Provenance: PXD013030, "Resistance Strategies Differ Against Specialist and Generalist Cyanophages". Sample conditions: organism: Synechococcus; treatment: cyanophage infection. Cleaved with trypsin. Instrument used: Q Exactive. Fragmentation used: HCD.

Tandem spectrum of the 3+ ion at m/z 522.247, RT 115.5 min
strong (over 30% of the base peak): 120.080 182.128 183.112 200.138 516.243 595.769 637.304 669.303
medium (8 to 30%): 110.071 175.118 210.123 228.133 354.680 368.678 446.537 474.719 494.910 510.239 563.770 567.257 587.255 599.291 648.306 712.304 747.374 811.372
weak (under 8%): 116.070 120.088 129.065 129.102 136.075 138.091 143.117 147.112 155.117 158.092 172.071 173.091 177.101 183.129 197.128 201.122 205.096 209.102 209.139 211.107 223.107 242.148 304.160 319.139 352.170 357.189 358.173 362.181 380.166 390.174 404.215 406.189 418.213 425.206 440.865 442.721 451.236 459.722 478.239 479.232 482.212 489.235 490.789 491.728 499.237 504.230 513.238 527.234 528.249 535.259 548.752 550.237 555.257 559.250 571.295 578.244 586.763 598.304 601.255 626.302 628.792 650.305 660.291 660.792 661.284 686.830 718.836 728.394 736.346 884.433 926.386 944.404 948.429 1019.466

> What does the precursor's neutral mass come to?
1563.719 Da, found by subtracting 1.00728 from the m/z and multiplying the difference by 3.

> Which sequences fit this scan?
QVFGNAHVM[Oxidation]NFER
Match confidence: 0.99

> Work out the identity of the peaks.
imm. H = 110.071 | imm. F = 120.080 | y1-NH3 = 158.092 | GN internal = 172.071 | y1 = 175.118 | FG-CO internal = 177.101 | a2 = 200.138 | FG internal = 205.096 | AH internal = 209.102 | b2-H2O = 210.123 | b2-NH3 = 211.107 | b2 = 228.133 | y2 = 304.160 | FGN internal = 319.139 | b3-H2O = 357.189 | b3-NH3 = 358.173 | b7-H2O 2+ = 368.678 | GNAH internal = 380.166 | FGNA internal = 390.174 | y6 2+ = 406.189 | b8-H2O 2+ = 418.213 | y7-CH4SO 2+ = 442.721 | y11 3+ = 446.537 | y7 2+ = 474.719 | y8-CH4SO 2+ = 478.239 | b9-H2O 2+ = 491.728 | y8 2+ = 510.239 | prec-H2O 3+ = 516.243 | b5-H2O = 528.249 | y9-CH4SO 2+ = 535.259 | b10-H2O 2+ = 548.752 | y10-CH4SO 2+ = 563.770 | y9 2+ = 567.257 | y10-H2O 2+ = 586.763 | y10-NH3 2+ = 587.255 | y10 2+ = 595.769 | b6-H2O = 599.291 | y11-CH4SO 2+ = 637.304 | y5-CH4SO = 648.306 | y11-H2O 2+ = 660.291 | y11-NH3 2+ = 660.792 | y11 2+ = 669.303 | y5 = 712.304 | y12 2+ = 718.836 | b7-H2O = 736.346 | y6-CH4SO = 747.374 | y6 = 811.372 | y7-CH4SO = 884.433 | y7 = 948.429 | y8 = 1019.466